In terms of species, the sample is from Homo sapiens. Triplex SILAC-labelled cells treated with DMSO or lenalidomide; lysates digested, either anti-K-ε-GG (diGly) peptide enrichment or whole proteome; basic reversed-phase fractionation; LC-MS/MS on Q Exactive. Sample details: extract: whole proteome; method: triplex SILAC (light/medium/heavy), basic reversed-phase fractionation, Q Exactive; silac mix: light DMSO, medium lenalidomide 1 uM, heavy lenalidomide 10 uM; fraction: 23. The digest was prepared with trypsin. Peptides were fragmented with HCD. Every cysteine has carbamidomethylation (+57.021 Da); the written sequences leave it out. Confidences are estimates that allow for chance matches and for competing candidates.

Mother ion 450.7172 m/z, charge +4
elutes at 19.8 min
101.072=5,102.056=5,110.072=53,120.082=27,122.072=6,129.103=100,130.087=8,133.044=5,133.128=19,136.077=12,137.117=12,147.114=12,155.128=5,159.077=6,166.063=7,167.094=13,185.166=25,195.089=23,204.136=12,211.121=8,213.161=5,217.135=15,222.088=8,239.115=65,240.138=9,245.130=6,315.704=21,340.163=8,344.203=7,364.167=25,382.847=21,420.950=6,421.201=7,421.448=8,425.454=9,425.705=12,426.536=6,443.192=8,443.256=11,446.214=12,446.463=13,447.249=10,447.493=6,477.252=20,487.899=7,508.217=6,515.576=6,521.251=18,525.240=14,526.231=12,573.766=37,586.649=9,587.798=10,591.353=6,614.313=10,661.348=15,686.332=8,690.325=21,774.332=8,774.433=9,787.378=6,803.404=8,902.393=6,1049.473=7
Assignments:
y1+ +K: 147.114
y2+ +G: 204.136
y3+ +C: 364.167
y4+ +L: 477.252
y5+ +H: 614.313
y8+ +FQC: 1049.473
y8++: 525.240
y9++ +P: 573.766
y9+++: 382.847
y13+++: 521.251
y14++++ +H: 425.454
b2+ +TH: 239.115
b3+ +T: 340.163
b5+ +GE: 526.231
y1-H2O+: 129.103
y1-NH3+: 130.087
y7-NH3++: 443.192
b5-H2O+: 508.217
a2+: 211.121
p-H2O++++: 446.214
p-NH3++++: 446.463
int. TG: 159.077
int. PF-CO: 217.135
int. PF: 245.130
immonium Q: 101.072
immonium E: 102.056
immonium H: 110.072
immonium F: 120.082
immonium C(cam): 133.044
y14++++ 13C: 425.705
Proposed sequence: THTGEKPFQCHLCGK
Match confidence: very high, 99%
Calculated mass: 1798.8243 Da; Mass error: +8.5 ppm; Source protein: Zinc finger and BTB domain-containing protein 48 (ZBTB48, P10074); Observed mass: 1798.840 Da; Residues whose order the peaks leave open: G4-E5, F8-C10